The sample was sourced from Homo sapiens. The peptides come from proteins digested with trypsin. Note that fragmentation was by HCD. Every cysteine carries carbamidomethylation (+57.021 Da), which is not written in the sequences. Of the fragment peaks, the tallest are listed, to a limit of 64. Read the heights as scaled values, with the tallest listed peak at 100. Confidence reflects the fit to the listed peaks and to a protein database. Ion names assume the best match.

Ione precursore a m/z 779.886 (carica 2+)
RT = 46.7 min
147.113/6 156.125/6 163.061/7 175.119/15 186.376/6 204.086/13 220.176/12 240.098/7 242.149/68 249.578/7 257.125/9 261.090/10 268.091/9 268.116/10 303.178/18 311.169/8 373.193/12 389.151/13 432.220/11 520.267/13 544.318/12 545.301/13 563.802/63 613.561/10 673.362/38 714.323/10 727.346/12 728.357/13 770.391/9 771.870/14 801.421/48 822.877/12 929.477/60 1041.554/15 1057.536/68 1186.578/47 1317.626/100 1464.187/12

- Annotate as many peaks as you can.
  175.119 -> y1 +R; 303.178 -> y2 +Q; 432.220 -> y3 +Q[+0.9840]; 545.301 -> y4 +L; 673.362 -> y5 +Q; 801.421 -> y6 +Q; 929.477 -> y7 +Q; 1057.536 -> y8 +Q; 1186.578 -> y9 +E; 1317.626 -> y10 +M; 242.149 -> b2 +LQ; 373.193 -> b3 +M; 257.125 -> internal QQ; 261.090 -> internal ME; 389.151 -> internal QME

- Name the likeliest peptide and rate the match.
  LQMEQQQQLQ[+0.9840]QR 0.90 / LQMEQQQQLQQ[+0.9840]R 0.05
The peaks do not settle the modification site.